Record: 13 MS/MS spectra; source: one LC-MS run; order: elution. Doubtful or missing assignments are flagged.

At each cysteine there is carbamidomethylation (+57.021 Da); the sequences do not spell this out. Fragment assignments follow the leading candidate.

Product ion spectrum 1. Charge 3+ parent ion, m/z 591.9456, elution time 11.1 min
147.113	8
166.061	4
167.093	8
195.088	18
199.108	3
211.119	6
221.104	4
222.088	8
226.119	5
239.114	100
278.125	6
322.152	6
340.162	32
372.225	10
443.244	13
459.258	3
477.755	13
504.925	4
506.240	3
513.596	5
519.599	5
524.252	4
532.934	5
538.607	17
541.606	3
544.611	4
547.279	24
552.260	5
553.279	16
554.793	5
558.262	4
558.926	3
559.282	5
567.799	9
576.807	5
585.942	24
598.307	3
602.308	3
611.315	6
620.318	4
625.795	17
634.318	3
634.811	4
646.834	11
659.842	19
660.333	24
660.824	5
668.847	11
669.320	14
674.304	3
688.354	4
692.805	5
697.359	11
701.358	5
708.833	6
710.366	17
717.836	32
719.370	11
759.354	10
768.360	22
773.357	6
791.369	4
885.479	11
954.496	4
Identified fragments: y1 +K 147.113, y3 +PQ 372.225, y4 +S 459.258, y6 +SN 660.333, y8 +PK 885.479, y8^2+ 443.244, y11^2+ +PTS(+79.97) 625.795, y13^2+ +PS 717.836, y14^2+ +T 768.360, y15^3+ +H 558.262, b2 +TH 239.114, b3 +T 340.162, b5 +PS 524.252, y9-H3PO4 954.496, y9-H3PO4^2+ 477.755, y11-H3PO4^2+ 576.807, y12-H3PO4^2+ 620.318, y13-H3PO4^2+ 668.847, y13-H2O^2+ 708.833, y14-H3PO4^2+ 719.370, y14-H2O^2+ 759.354, b2-H2O 221.104, b3-H2O 322.152, b5-H2O 506.240, b8-H3PO4 791.369, b13-H2O^2+ 692.805, a2 211.119, precursor-H3PO4^3+ 559.282, precursor-H2O^3+ 585.942, internal TP 199.108, internal PQ 226.119, internal PKSNSP 611.315
Peptide candidates: {"THTPSPTS(+79.97)PKSNSPQK": "98%"}
PTMs: phosphorylation on S8; Molecular formula: C71H117N22O29P; Intensity explained: 62%; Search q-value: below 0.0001; Source protein: Adenylyl cyclase-associated protein 2 (Cap2, Q9CYT6); Protein positions: 304-319; Species: Mus musculus

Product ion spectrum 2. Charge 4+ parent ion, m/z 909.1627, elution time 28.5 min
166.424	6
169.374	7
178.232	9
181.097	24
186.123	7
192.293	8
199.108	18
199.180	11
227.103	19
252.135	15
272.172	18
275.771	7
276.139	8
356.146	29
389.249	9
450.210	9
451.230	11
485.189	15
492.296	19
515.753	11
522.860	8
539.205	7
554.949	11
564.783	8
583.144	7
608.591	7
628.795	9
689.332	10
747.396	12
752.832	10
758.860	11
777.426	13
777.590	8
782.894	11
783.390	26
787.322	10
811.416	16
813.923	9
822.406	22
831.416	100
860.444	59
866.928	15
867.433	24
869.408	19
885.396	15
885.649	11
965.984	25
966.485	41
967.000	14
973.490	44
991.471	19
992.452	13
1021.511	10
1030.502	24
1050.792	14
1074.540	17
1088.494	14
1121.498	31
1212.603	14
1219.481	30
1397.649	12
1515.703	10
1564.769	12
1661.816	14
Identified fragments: y4 389.249, y7 +TQE 747.396, y9 +PE 973.490, y10 +T 1074.540, y15 1564.769, y15^2+ 782.894, y16 +P 1661.816, y16^2+ 831.416, y17^2+ +A 866.928, y19^2+ +PT 965.984, y20^2+ +E 1030.502, b4 492.296, b7 +PST 777.426, b10 +CS(+79.97)D 1219.481, y16-H2O^2+ 822.406, y20-H2O^2+ 1021.511, b10-H3PO4 1121.498, a2 199.180, internal PEE 356.146, internal QHPS 450.210, internal PPAGQ 451.230, internal PEEE 485.189, y17^2+ iso1 867.433, y19^2+ iso1 966.485
Peptide candidates: {"LLQHPSTCS(+79.97)DPEEEPTAPPAGQHTPETQEGGKK": "70%", "LLQHPS(+79.97)TCSDPEEEPTAPPAGQHTPETQEGGKK": "10%", "LLQHPST(+79.97)CSDPEEEPTAPPAGQHTPETQEGGKK": "5%"}
Same sequence; the site is what is uncertain.
Source protein: Tyrosine-protein kinase ABL2 (Abl2, Q4JIM5); Protein positions: 992-1024; Species: Mus musculus

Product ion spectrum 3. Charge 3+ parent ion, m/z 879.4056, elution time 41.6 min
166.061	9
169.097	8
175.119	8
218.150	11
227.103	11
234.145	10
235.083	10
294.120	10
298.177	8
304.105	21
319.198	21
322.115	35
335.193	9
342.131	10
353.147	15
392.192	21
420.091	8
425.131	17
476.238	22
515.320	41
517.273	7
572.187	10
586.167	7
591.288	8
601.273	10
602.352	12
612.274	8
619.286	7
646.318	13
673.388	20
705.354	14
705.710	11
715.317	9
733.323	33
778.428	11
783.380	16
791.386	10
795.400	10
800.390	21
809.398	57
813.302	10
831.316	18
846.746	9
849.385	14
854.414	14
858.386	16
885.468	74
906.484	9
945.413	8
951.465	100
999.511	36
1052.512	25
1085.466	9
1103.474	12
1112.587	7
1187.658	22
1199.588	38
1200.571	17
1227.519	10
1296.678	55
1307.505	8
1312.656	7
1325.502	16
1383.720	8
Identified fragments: y1 +R 175.119, y4 +ENV 517.273, y5 +E 646.318, y6 +H 783.380, y6^2+ 392.192, y7 +A 854.414, y8 +P 951.465, y8^2+ 476.238, y9 +T 1052.512, y10 +F 1199.588, y11 +I 1312.656, y10-H2O^2+ 591.288, b8-H3PO4 809.398, b12-NH3 1307.505, precursor-H3PO4^3+ 846.746
Peptide candidates: {"NSSPRS(+79.97)PTNSSEIFTPAHEENVR": "20%", "NSS(+79.97)PRSPTNSSEIFTPAHEENVR": "15%", "NSSPRSPTNS(+79.97)SEIFTPAHEENVR": "15%", "NSSPRSPT(+79.97)NSSEIFTPAHEENVR": "15%"}
Same sequence; the site is what is uncertain.

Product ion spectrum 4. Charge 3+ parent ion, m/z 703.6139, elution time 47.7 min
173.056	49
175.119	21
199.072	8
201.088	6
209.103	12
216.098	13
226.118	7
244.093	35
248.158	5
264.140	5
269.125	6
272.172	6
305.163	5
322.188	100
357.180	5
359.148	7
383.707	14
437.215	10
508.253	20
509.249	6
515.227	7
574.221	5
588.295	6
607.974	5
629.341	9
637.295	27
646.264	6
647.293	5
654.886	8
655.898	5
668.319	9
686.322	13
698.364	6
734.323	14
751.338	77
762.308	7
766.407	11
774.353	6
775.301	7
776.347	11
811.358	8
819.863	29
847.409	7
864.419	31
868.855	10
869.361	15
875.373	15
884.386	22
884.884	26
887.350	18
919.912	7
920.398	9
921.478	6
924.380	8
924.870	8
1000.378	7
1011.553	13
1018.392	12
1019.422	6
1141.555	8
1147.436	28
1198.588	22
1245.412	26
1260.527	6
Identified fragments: y1 +R 175.119, y2 +F 322.188, y3 +D 437.215, y4 +A 508.253, y5 +E 637.295, y6 +N 751.338, y7 +I 864.419, y14^2+ 868.855, y16^3+ +AE 646.264, b2 +DG 173.056, b3 +A 244.093, b11 1245.412, y2-NH3 305.163, y13-H3PO4^2+ 776.347, y14-H3PO4^2+ 819.863, y15-H3PO4^2+ 884.386, y15-NH3^2+ 924.870, y16-H3PO4^2+ 919.912, b9-H3PO4 887.350, b10-H3PO4 1018.392, b11-H3PO4 1147.436, b11-H3PO4^2+ 574.221, b12-H3PO4 1260.527, a3 216.098, internal AE 201.088, internal EIN 357.180, y14^2+ iso1 869.361, y15-H3PO4^2+ iso1 884.884
Peptide candidates: {"DGAESSRDS(+79.97)MEINEADFR": "65%", "DGAESS(+79.97)RDSMEINEADFR": "35%"}
Same sequence; the site is what is uncertain.
Source protein: Brefeldin A-inhibited guanine nucleotide-exchange protein 3 (Arfgef3, Q3UGY8); Protein positions: 463-480; Species: Mus musculus

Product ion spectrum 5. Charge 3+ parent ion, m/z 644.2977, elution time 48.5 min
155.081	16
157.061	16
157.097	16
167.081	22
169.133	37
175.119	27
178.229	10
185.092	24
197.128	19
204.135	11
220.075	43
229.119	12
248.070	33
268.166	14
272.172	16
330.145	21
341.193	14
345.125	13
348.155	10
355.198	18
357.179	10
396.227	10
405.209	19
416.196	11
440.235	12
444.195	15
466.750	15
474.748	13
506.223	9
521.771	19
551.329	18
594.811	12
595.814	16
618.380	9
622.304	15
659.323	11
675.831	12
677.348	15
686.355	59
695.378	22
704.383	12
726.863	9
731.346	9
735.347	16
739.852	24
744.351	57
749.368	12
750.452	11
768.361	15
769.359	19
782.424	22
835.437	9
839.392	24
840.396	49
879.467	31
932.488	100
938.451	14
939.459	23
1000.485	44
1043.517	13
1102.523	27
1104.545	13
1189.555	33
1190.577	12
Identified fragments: y2 +GK 204.135, y3 +H 341.193, y5 +PL 551.329, y7 +GS 695.378, y8 +S 782.424, y9 +P 879.467, y9^2+ 440.235, y15^2+ 744.351, b2 +CS 248.070, b3 +P 345.125, b4 +V 444.195, y10-H3PO4^2+ 474.748, y15-H2O^2+ 735.347, a2 220.075, a4 416.196, internal PGL 268.166, internal PGLS 355.198
Peptide candidates: {"CSPVPGLSSS(+79.97)PSGSPLHGK": "90%", "CSPVPGLS(+79.97)SSPSGSPLHGK": "5%"}
Same sequence; the site is what is uncertain.
PTMs: phosphorylation on S10; Molecular formula: C78H128N23O30PS; Intensity explained: 28%; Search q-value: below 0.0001; Source protein: BCAS3 microtubule associated cell migration factor (Bcas3, Q8CCN5); Protein positions: 479-497; Species: Mus musculus

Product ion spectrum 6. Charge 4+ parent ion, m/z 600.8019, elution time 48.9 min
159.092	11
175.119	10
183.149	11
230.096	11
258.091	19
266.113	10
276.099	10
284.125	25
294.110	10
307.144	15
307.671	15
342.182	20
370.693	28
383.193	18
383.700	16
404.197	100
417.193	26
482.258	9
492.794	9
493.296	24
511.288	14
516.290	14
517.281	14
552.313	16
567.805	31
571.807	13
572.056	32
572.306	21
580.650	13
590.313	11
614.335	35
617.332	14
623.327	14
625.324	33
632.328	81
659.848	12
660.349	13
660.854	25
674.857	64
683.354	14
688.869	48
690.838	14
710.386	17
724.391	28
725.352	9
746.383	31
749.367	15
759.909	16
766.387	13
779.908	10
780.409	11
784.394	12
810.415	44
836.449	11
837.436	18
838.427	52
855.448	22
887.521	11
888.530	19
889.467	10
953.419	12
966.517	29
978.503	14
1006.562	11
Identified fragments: y2 +CK 307.144, y3 +P 404.197, y4 +L 517.281, y5 +P 614.335, y5^2+ 307.671, y8 +ATS(+79.97) 953.419, b3 +MER 417.193, b8 838.427, b9 +K 966.517, b12^2+ +PGE 625.324, b13^2+ +V 674.857, b14^2+ +V 724.391, b15^2+ +A 759.909, y6-H3PO4 683.354, y6-H3PO4^2+ 342.182, y8-H3PO4 855.448, internal PGE-H2O 266.113, internal PGE 284.125, internal PGEV 383.193, internal PGEVV 482.258
Peptide candidates: {"MERPGPGIKPGEVVATS(+79.97)PLPCK": "98%"}
PTMs: phosphorylation on S17; Molecular formula: C101H171N28O33PS2; Intensity explained: 41%; Source protein: Inositol-3-phosphate synthase 1 (Isyna1, Q9JHU9); Protein positions: 508-529; Species: Mus musculus

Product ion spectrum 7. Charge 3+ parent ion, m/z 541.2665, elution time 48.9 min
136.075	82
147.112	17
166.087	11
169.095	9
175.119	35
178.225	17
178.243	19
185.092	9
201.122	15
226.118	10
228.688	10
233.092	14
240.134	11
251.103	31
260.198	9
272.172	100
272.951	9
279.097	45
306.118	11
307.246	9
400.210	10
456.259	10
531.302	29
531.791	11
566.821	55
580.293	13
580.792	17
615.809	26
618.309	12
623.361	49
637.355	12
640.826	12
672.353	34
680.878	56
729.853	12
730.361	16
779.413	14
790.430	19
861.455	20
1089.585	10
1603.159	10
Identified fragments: y1 +R 175.119, y2 +P 272.172, y10^2+ 580.293, y11^2+ +A 615.809, y12^2+ +L 672.353, b2 +YD 279.097, y10-H3PO4^2+ 531.302, y11-H3PO4^2+ 566.821, y12-H3PO4^2+ 623.361, y13-H3PO4^2+ 680.878, a2 251.103, imm(Y) 136.075, y10^2+ iso1 580.792
Peptide candidates: {"YDLASHLGIRGS(+79.97)PR": "75%", "YDLAS(+79.97)HLGIRGSPR": "15%"}
Same sequence; the site is what is uncertain.
Source protein: Microtubule cross-linking factor 3 (Mtcl3, Q6NZL0); Protein positions: 734-747; Species: Mus musculus

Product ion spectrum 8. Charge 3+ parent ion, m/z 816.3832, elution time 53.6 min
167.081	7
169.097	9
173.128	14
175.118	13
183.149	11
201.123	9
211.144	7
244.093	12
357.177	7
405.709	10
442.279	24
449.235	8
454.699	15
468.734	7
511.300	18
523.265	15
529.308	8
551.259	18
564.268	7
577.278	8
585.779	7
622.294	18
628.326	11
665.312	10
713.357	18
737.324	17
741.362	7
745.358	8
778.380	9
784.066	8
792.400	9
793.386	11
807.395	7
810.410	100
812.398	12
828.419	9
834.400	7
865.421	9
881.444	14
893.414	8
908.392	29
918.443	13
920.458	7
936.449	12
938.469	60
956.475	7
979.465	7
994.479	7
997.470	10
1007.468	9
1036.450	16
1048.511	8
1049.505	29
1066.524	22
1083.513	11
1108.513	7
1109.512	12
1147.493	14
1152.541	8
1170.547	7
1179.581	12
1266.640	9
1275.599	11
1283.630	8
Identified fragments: y1 +R 175.118, y4 +GPL 442.279, y8 908.392, y8^2+ 454.699, y10 +GA 1036.450, b5 551.259, b6 +A 622.294, b7 +D 737.324, b8 +K 865.421, b9 +A 936.449, b9^2+ 468.734, b10 +F 1083.513, b11 +S 1170.547, b11^2+ 585.779, b12 +I 1283.630, y5-H3PO4 511.300, y7-H3PO4 713.357, y7-H3PO4^2+ 357.177, y8-H3PO4 810.410, y8-H3PO4^2+ 405.709, y9-H3PO4 881.444, y10-H3PO4 938.469, y11-H3PO4 1066.524, y11-NH3 1147.493, y13-H3PO4 1266.640, b9-H2O 918.443, b11-H2O 1152.541, b11-NH3^2+ 577.278, a5 523.265, internal AP 169.097, internal SI-CO 173.128, internal PL-CO 183.149, internal SI 201.123, internal PL 211.144, internal DQ 244.093
Peptide candidates: {"LGDQHADKAFSIQGAPSDS(+79.97)GPLR": "70%", "LGDQHADKAFSIQGAPS(+79.97)DSGPLR": "25%"}
Same sequence; the site is what is uncertain.

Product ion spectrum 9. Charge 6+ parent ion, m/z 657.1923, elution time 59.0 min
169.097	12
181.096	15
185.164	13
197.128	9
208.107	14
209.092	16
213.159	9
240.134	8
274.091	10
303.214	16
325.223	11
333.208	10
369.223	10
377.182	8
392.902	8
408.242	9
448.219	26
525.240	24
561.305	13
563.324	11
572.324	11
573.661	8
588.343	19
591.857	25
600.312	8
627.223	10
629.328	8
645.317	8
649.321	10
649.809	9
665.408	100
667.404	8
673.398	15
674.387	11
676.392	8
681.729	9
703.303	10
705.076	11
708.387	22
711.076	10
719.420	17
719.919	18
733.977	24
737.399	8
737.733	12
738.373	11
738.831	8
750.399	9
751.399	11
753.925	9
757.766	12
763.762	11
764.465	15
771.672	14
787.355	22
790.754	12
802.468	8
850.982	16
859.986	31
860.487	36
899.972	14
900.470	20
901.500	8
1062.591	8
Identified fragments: y3 +PPR 369.223, y6 +PAK 665.408, y6^2+ 333.208, y11^2+ 591.857, y14^2+ +PGT 719.420, y17^2+ +PPS(+79.97) 899.972, y17^3+ 600.312, y20^3+ +PVK 708.387, y21^3+ +S 737.399, y15-H3PO4^2+ 753.925, y17-H3PO4^2+ 850.982, b2-H2O 208.107, b2-NH3 209.092, b4-NH3 377.182, b5-NH3 448.219, b6-NH3 561.305, b7-H2O 673.398, b7-NH3 674.387, b12-H2O^2+ 572.324, internal PA 169.097, internal PV 197.128, internal PAA 240.134, internal PVK 325.223, y14^2+ iso1 719.919, y21^3+ iso1 737.733, y17^2+ iso1 900.470
Peptide candidates: {"QPPAALIKPASSPPSQSASPVKPPS(+79.97)PGTPALHVPAKPPR": "50%"}

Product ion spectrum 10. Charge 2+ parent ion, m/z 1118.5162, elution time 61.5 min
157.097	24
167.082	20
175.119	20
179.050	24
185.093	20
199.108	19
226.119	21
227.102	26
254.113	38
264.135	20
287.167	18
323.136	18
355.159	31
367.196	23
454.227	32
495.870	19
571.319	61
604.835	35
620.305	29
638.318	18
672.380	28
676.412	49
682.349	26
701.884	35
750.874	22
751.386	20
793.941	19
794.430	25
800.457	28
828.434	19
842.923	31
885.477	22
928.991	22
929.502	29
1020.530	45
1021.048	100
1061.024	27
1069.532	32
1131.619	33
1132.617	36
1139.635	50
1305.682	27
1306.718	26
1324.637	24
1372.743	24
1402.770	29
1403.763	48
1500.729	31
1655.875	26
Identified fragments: y1 +R 175.119, y5 571.319, y6 +T 672.380, y7 +K 800.457, y8 +E 929.502, y10 +PI 1139.635, y13 +PPS(+79.97) 1500.729, y13^2+ 750.874, y15^2+ +PS 842.923, b2 +SP 185.093, y11-H3PO4^2+ 604.835, y13-H3PO4 1402.770, y13-H3PO4^2+ 701.884, y15-H3PO4^2+ 793.941, b2-H2O 167.082, b3-H2O 254.113, b4-H2O 367.196, b5-H3PO4 454.227, b7-H3PO4 638.318, a2 157.097, precursor-H3PO4^2+ 1069.532, internal TP 199.108, y13-H3PO4 iso1 1403.763
Peptide candidates: {"SPSLS(+79.97)PSPPS(+79.97)PIEKTPLGER": "55%", "SPS(+79.97)LSPSPPS(+79.97)PIEKTPLGER": "25%", "S(+79.97)PSLSPSPPS(+79.97)PIEKTPLGER": "10%", "SPSLSPS(+79.97)PPS(+79.97)PIEKTPLGER": "5%"}
Same sequence; the site is what is uncertain.
Source protein: Microtubule-associated protein 1B (Map1b, P14873); Protein positions: 1251-1270; Species: Mus musculus

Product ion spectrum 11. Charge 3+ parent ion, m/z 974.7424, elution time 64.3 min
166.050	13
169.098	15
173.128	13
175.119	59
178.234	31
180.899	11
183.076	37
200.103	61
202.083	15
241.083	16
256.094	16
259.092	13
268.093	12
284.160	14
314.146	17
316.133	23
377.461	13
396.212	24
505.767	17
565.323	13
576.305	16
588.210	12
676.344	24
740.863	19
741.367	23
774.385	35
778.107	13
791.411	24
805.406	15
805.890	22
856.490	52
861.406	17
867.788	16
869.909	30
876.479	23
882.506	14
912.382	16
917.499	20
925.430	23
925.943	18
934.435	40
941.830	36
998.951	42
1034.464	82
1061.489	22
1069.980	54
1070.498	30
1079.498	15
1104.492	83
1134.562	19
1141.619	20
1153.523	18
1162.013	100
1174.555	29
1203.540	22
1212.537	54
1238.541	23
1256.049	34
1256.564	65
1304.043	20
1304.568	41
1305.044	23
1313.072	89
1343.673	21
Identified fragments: y1 +R 175.119, y4 +AYR 565.323, y6 +PE 791.411, y6^2+ 396.212, y10^2+ 576.305, y12^2+ +AE 676.344, y13^2+ +E 740.863, y15^2+ +EE 869.909, y16^2+ +E 934.435, y17^2+ +E 998.951, y18^2+ +A 1034.464, y19^2+ +A 1069.980, y23^2+ 1305.044, b2 +AQ 200.103, b3 +N 314.146, y6-NH3 774.385, y10-NH3 1134.562, y15-NH3^2+ 861.406, y16-H2O^2+ 925.430, y19-NH3^2+ 1061.489, y20-H3PO4^2+ 1104.492, y21-H3PO4^2+ 1162.013, y22-H3PO4^2+ 1212.537, y23-H3PO4^2+ 1256.049, y24-H3PO4^2+ 1313.072, b2-NH3 183.076, internal NS 202.083, internal EE-H2O 241.083, internal EE 259.092, y13^2+ iso1 741.367
Peptide candidates: {"AQNSTDS(+79.97)AAEEEEEAEAAAFPEAYRR": "99%"}
PTMs: phosphorylation on S7; Molecular formula: C117H177N34O52P; Intensity explained: 60%; Source protein: Brain-enriched guanylate kinase-associated protein (Begain, Q68EF6); Protein positions: 259-284; Species: Mus musculus

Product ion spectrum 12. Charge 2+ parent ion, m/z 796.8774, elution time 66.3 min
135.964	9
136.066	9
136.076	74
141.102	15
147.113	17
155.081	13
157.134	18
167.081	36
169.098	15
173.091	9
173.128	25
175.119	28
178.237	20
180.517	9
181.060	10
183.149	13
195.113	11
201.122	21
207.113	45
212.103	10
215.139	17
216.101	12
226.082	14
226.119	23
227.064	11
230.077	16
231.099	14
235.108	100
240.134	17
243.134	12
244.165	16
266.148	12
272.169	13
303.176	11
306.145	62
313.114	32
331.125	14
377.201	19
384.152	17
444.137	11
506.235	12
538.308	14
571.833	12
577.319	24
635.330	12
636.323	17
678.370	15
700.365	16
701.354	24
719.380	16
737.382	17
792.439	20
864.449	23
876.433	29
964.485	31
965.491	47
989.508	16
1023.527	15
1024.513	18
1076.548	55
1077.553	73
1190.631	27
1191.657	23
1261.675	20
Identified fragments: y1 +K 147.113, y3 +TE 377.201, y5 +SL 577.319, y6 +T 678.370, b2 +YA 235.108, b3 +A 306.145, y8-H3PO4 876.433, y9-H3PO4 989.508, y10-H3PO4 1076.548, a2 207.113, imm(Y) 136.076, y10-H3PO4 iso1 1077.553
Peptide candidates: {"YAALSLS(+79.97)ETSLTEK": "95%"}
PTMs: phosphorylation on S7; Molecular formula: C66H110N15O28P; Intensity explained: 37%; Source protein: Apical junction component 1 homolog (Ajm1, A2AJA9); Protein positions: 503-516; Species: Mus musculus

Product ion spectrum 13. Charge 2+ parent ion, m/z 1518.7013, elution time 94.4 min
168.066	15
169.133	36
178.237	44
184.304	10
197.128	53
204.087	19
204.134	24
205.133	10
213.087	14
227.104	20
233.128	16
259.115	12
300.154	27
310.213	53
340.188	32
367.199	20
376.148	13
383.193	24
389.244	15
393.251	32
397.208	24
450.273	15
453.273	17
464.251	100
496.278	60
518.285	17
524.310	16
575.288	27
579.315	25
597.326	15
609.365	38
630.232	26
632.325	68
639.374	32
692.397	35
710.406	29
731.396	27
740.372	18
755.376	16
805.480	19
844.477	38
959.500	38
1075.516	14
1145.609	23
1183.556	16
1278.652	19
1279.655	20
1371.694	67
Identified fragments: y3 +ELK 389.244, y4 +E 518.285, y5 +N 632.325, y6 +V 731.396, y7 +L 844.477, y8 +D 959.500, y10 +SV 1145.609, y12 +PE 1371.694, b3 +ADL 300.154, b4 +P 397.208, b5 +V 496.278, b6 +I 609.365, b7 +T 710.406, b7-H2O 692.397, b8-H2O 805.480, internal LPV 310.213, internal PVITID 639.374
Peptide candidates: {"ADLPVITIDPAS(+79.97)PQS(+79.97)PESVDLVNEELK": "90%"}
PTMs: phosphorylation on S12 and phosphorylation on S15; Molecular formula: C126H208N30O52P2; Intensity explained: 45%; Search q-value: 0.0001; Source protein: Sodium/hydrogen exchanger 1 (Slc9a1, Q61165); Protein positions: 716-742; Species: Mus musculus

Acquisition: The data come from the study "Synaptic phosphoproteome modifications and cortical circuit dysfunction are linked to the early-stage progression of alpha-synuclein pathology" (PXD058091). Organism: Mus musculus. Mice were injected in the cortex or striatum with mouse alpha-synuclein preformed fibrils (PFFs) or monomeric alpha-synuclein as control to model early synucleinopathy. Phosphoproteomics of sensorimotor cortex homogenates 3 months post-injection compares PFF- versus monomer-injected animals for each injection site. Experimental condition: strain: C57; material: sensorimotor cortex homogenate; treatment: monomeric alpha-synuclein (control); time: 3 months post-injection; extract: phosphopeptide enrichment (PolyMAC). The protease here was trypsin. The mass spectrometer used was Orbitrap Fusion Lumos, with HCD as the fragmentation method.